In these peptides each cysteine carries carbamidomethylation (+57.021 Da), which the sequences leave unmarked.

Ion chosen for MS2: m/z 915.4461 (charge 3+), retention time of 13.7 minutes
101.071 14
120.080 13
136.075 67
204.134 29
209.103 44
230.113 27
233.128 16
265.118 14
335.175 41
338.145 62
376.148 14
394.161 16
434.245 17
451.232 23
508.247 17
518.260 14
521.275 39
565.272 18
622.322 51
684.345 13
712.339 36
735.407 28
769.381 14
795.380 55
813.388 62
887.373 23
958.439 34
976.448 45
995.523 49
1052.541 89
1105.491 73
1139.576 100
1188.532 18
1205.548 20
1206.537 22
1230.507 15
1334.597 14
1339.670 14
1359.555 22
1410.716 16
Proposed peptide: AHELGGFTYETQASLSGPYLTSVMGK - firm, 99%
Mods: none | Molecular formula: C122H186N30O40S | Theoretical neutral mass: 2743.3163 Da | Precursor error: +0.1 ppm | Cleavages seen: 20 of 25 | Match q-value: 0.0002
Peak annotations: 101.071: immonium Q | 120.080: immonium F | 136.075: immonium Y | 204.134: y2 | 209.103: b2 | 230.113: TQ internal | 265.118: TY internal | 335.175: y3 | 338.145: b3 | 376.148: TYE-H2O internal | 394.161: TYE internal | 434.245: y4 | 451.232: b4 | 508.247: b5 | 518.260: y10-NH3^2 | 521.275: y5 | 565.272: b6 | 622.322: y6 | 684.345: a7 | 712.339: b7 | 735.407: y7 | 795.380: b8-H2O | 813.388: b8 | 958.439: b9-H2O | 976.448: b9 | 995.523: y9 | 1052.541: y10 | 1105.491: b10 | 1139.576: y11 | 1188.532: b11-H2O | 1206.537: b11 | 1334.597: b12 | 1410.716: y14

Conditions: Digestion was done with trypsin. The spectra were recorded on Orbitrap Fusion Lumos.